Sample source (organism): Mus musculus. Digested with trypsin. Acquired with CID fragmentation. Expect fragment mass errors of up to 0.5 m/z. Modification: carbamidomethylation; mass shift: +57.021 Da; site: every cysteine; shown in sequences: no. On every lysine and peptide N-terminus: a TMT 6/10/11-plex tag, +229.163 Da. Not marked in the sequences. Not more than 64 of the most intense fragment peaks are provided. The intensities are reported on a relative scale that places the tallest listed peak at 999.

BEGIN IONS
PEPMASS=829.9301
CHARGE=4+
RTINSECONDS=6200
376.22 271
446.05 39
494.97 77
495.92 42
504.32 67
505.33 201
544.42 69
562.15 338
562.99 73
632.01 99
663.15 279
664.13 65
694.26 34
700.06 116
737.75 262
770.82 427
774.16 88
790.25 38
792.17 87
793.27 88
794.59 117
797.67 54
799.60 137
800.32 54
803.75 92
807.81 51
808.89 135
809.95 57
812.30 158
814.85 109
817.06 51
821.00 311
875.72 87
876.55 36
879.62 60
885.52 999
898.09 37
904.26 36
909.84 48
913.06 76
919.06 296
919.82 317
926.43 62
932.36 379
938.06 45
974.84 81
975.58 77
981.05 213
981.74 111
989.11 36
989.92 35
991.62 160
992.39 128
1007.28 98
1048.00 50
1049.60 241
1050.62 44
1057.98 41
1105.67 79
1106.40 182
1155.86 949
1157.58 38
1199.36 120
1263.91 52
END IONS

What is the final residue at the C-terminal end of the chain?
Lysine (K).

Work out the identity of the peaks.
376.22 y1 +K | 505.33 y2 +E | 562.15 y3 +G | 663.15 y4 +T | 792.17 y5 +E | 1007.28 y7 +SQ | 504.32 y7^2+ | 1106.40 y8 +V | 904.26 y14^2+ | 800.32 b5 | 812.30 b12^2+ | 875.72 b13^2+ +Q | 926.43 b14^2+ +T | 1049.60 b16^2+ +MD | 1155.86 b18^2+ +LV | 1199.36 b19^2+ +S | 774.16 y5-H2O | 562.99 y3 isotope | 664.13 y4 isotope

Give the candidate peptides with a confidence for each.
{"LIQSEEINDTHIQTMDLVSQETGEK": "near certain"}

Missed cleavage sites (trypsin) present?
No, none.